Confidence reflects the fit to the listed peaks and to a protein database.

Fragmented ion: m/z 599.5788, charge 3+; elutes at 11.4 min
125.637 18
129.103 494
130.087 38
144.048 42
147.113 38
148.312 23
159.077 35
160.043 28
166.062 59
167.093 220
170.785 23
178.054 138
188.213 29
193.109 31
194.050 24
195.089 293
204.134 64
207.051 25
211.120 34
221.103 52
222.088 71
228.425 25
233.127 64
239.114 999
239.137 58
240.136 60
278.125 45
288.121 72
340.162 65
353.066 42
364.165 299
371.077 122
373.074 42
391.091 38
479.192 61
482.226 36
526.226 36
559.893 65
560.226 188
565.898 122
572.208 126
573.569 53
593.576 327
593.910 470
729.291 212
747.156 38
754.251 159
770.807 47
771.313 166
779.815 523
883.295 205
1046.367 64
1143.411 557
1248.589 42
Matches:
- THTGEKPYEC(cam)DDC(cam)GK, 90%
Modifications: carbamidomethylation on C10 and carbamidomethylation on C13
Measured neutral mass: 1795.715 Da
Residues whose order the peaks leave open: G4-E5, C10-D11
Labelled peaks: 129.103 -> y1-H2O; 130.087 -> y1-NH3; 147.113 -> y1; 159.077 -> TG internal; 204.134 -> y2; 211.120 -> a2; 221.103 -> b2-H2O; 239.114 -> b2; 288.121 -> TGE internal; 340.162 -> b3; 364.165 -> y3; 391.091 -> C(cam)DD internal; 479.192 -> y4; 526.226 -> b5; 565.898 -> y14 3+; 572.208 -> y9 2+; 593.576 -> parent-H2O 3+; 593.910 -> parent-NH3 3+; 729.291 -> y12 2+; 754.251 -> y6; 770.807 -> y13-H2O 2+; 779.815 -> y13 2+; 883.295 -> y7; 1046.367 -> y8; 1143.411 -> y9

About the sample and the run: Taxon: Homo sapiens. The sample: treatment: SP1 motif DNA; method: label-free; reduction/alkylation: DTT and iodoacetamide. Protease used: trypsin. Fragmentation = HCD.